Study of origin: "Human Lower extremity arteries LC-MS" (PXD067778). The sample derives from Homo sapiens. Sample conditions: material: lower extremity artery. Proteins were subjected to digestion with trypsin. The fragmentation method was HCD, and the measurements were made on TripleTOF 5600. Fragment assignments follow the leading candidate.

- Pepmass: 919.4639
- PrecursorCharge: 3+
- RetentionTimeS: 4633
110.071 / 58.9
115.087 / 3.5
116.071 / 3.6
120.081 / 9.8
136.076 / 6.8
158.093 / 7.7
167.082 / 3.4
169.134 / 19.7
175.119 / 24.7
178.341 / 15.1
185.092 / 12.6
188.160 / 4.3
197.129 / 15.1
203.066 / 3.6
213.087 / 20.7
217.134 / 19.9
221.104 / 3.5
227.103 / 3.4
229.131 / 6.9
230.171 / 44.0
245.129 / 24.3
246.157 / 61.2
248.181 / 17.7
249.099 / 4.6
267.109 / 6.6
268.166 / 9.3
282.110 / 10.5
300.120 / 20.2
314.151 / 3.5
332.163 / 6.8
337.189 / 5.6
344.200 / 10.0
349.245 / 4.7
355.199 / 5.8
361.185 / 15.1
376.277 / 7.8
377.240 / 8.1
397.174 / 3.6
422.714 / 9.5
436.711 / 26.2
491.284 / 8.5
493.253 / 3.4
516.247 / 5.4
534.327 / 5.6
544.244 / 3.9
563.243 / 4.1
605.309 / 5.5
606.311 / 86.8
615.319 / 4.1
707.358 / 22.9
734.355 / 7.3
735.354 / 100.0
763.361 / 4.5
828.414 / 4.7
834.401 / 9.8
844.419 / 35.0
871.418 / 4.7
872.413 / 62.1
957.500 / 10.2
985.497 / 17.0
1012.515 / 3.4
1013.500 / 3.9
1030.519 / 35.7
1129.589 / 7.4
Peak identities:
735.354 b4
606.311 b3
872.413 b5
246.157 y2
110.071 H immonium
230.171 whole tag
1030.519 y10
844.419 a5
436.711 b5^2
175.119 y1
245.129 int(PF)
707.358 a4
213.087 int(PD)
300.120 int(PDS)
217.134 int(PF-CO)
169.134 int(VP-CO)
985.497 b6
361.185 y3
197.129 int(VP)
185.092 int(SP)
282.110 int(PDS-H2O)
957.500 a6
344.200 int(PFV)
834.401 y8
120.081 F immonium
268.166 int(PVA)
491.284 b2
377.240 b1
158.093 y1-NH3
1129.589 y11
229.131 y2-NH3
332.163 int(SPF)
267.109 int(EH)
355.199 int(PVAS)
349.245 a1
249.099 int(EH-H2O)
763.361 y7
563.243 y5
1013.500 y10-NH3
544.244 int(PDSPF)
397.174 int(PDSP)
203.066 int(DS)
314.151 int(SPF-H2O)
1012.515 y10-H2O
167.082 int(SP-H2O)
493.253 b6^2
Top hit: (+229.16)-FNDEHIPDSPFVVPVASLSDDAR
Match probability: 99%
Other contenders: n/a
Elemental formula: C120[13C]4H187N30[15N]O40
Bonds covered: 14 of 22
Source protein: Filamin-C (FLNC, Q14315)
Position in protein: 2387-2409
Measured neutral mass: 2755.370 Da